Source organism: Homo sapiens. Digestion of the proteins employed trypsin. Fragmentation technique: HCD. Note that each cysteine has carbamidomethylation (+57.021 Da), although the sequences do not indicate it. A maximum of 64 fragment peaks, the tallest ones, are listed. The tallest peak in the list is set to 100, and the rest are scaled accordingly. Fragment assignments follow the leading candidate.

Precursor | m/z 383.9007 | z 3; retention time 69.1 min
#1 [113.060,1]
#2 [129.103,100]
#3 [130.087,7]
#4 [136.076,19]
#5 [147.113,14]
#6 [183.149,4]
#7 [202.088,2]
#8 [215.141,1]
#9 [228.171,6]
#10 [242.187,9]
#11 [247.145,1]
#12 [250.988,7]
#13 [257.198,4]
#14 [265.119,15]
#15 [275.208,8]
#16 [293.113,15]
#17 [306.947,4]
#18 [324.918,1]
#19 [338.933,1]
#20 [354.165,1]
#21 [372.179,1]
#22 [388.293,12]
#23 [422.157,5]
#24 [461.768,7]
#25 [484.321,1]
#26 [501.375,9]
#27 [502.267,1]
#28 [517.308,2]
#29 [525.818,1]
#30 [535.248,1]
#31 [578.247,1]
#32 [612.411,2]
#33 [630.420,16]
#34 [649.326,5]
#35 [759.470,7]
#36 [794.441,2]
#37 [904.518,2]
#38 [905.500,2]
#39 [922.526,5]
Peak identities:
129.103  y1-H2O
130.087  y1-NH3
136.076  immonium Y
147.113  y1
228.171  b2
242.187  internal LK
257.198  y2-H2O
265.119  internal YE-CO
275.208  y2
293.113  internal YE
354.165  internal EEL-H2O
372.179  internal EEL
388.293  y3
422.157  internal YEE
461.768  y7^2+
501.375  y4
502.267  b4-H2O
517.308  y8-NH3^2+
525.818  y8^2+
612.411  y5-H2O
630.420  y5
649.326  b5
759.470  y6
904.518  y7-H2O
905.500  y7-NH3
922.526  y7
Best candidate: VKYEELLKK
Confidence in the match: 0.99
Modified residues: none; Elemental formula: C54H92N12O15; Calculated mass: 1148.6805 Da; Matched intensity: 90%; Backbone bonds with an ion: 8 of 8; From protein: Cerebellar degeneration-related protein 2 (CDR2, Q01850); Location: 358-366; Species: Homo sapiens; Residues whose order the peaks leave open: none